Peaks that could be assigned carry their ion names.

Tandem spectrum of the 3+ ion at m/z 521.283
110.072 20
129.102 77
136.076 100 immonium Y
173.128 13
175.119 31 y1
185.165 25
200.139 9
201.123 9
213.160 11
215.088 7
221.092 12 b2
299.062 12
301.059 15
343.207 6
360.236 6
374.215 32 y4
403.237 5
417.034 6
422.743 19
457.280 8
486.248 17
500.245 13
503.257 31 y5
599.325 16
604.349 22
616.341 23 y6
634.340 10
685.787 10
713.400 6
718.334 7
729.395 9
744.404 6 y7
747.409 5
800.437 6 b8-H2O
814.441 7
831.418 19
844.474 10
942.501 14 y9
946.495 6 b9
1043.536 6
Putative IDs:
  YGGLKTPTQLEGAAR [near certain, 99%]
Molecular formula: C68H112N20O22
Calculated mass: 1560.8260 Da
Bond coverage: 7 of 14
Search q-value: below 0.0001
Measured neutral mass: 1560.827 Da
Stretches of unproven order: Y1-G2, G3-T6, P7-T8, G12-A14

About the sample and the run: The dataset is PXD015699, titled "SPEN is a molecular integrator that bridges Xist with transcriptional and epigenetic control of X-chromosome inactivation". Species: Mus musculus. Sample details: material: nuclear extract; extract: GFP-trap immunoprecipitate. Proteolytic enzyme: trypsin. Instrument and fragmentation method: Q Exactive HF-X, HCD.